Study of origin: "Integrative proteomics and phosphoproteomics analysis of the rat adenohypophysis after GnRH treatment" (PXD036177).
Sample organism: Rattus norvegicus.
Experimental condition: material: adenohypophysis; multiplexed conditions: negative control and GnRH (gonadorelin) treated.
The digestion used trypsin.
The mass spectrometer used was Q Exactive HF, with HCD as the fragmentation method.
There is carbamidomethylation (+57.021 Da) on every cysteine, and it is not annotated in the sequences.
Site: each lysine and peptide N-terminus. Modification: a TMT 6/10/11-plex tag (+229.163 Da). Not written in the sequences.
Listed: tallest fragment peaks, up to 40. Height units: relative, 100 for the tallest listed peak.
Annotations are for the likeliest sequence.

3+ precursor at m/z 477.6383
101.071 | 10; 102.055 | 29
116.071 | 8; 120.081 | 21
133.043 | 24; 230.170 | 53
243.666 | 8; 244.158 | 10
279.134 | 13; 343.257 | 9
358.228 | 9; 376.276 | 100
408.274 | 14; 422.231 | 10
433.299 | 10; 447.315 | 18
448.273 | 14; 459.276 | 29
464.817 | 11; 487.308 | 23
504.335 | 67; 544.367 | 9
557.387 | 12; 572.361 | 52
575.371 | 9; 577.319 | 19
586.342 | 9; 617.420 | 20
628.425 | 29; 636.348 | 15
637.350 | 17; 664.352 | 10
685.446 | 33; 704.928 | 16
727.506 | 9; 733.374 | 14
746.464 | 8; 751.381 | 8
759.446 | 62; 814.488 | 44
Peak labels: immonium Q = 101.071, immonium E = 102.055, tag ion = 230.170, y2-NH3(2+) = 244.158, b1 = 358.228, y1 = 376.276, b2 = 459.276, y2-NH3 = 487.308, y2 = 504.335, a3 = 544.367, b3 = 572.361, y3 = 617.420, b4 = 685.446, y4 = 746.464, b5 = 814.488
Suggested sequence: QTLLEIQK
Estimated probability: 99%
Elemental formula: C59[13C]8H117N13[15N]2O18; Monoisotopic mass: 1429.8910 Da; Mass error: +1.4 ppm; Intensity explained: 56%; Bonds covered: 7 of 7; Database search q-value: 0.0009; Taxon: Rattus norvegicus; Order taken from the database: none